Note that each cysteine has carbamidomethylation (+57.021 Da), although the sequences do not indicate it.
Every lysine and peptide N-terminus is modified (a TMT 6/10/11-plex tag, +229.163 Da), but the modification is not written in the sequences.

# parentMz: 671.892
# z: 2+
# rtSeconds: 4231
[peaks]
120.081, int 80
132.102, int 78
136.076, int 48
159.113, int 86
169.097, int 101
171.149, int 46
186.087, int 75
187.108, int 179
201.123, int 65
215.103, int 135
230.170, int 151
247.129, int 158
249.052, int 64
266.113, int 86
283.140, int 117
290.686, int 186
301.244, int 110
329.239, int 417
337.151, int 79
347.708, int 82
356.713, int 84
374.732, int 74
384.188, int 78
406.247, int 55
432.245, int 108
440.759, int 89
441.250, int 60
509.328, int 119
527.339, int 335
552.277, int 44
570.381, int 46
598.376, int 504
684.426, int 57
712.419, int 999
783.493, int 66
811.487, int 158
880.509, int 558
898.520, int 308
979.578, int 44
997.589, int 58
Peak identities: y1 +L = 132.102; y2 +D = 247.129; b1 +V = 329.239; b3 +PT = 527.339; b4 +A = 598.376; b5 +N = 712.419; b6 +V = 811.487; b7 +S = 898.520; b8 +V = 997.589; b3-H2O = 509.328; b7-H2O = 880.509; b8-H2O = 979.578; a1 = 301.244; a4 = 570.381; a5 = 684.426; a6 = 783.493; internal-VS-CO = 159.113; internal-VS-H2O = 169.097; internal-AN = 186.087; internal-VS = 187.108; internal-VD = 215.103; internal-PTAN = 384.188; tag ion = 230.170
Sequences that fit:
1. VPTANVSVVDL (prob. 0.99)
Modified residues: only the fixed ones
Molecular formula: C57[13C]4H104N13[15N]O19
Theoretical neutral mass: 1341.7707 Da
Bond coverage: 9 of 10
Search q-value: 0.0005
Neutral mass: 1341.769 Da
Termini: one end was not made by the enzyme

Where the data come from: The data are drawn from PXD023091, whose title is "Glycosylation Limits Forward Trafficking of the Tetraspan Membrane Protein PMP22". The sample comes from Homo sapiens. Recorded for this sample: strain: HEK293; material: cell lysate; treatment: anti-myc co-immunoprecipitation (PMP22 bait); extract: anti-myc immunoprecipitate; method: TMT 6-plex, MudPIT LC-MS/MS. The protease used was trypsin. Acquired with HCD fragmentation.